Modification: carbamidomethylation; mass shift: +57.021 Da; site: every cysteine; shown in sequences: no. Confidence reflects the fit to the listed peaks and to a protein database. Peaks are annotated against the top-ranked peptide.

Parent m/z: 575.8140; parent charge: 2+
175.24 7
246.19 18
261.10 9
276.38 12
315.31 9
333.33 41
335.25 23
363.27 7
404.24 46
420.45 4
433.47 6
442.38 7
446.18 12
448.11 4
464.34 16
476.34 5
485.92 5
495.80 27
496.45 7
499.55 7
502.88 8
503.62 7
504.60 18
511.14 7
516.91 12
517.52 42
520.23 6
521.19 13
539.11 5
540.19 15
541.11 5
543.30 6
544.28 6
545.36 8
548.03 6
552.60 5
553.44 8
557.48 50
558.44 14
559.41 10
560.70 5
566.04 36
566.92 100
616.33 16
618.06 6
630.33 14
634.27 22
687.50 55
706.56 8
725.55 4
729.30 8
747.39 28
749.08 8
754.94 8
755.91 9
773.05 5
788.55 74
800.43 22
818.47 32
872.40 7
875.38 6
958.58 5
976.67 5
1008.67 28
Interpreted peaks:
* 175.24 = y(1)
* 276.38 = y(2)
* 333.33 = y(3)
* 404.24 = y(4)
* 517.52 = y(5)
* 630.33 = y(6)
* 687.50 = y(7)
* 788.55 = y(8)
* 476.34 = y(9)^2
* 1008.67 = y(10)
* 363.27 = b(4)
* 464.34 = b(5)
* 521.19 = b(6)
* 634.27 = b(7)
* 747.39 = b(8)
* 818.47 = b(9)
* 875.38 = b(10)
* 976.67 = b(11)
* 315.31 = y(3)-H2O
* 446.18 = b(5)-H2O
* 616.33 = b(7)-H2O
* 729.30 = b(8)-H2O
* 800.43 = b(9)-H2O
* 958.58 = b(11)-H2O
* 335.25 = a(4)
* 566.92 = prec-H2O^2
Top candidate: AAGYTGILAGTR (near certain, 99%)
Modifications: none; Calculated monoisotopic mass: 1149.6142 Da; Precursor error: -0.7 ppm; Cleavages seen: 10 of 11; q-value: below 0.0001; Order taken from the database: none

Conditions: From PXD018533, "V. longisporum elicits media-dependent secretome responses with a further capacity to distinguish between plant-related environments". Organism: Verticillium longisporum. The sample: strain: Vl43; material: culture supernatant (exoproteome); medium: simulated xylem medium; time: 4 days in test medium after 4 days pre-culture. Digestion enzyme: trypsin. Fragmentation: CID; instrument: LTQ Orbitrap Velos. MS2 resolution: low (0.5 m/z tolerance).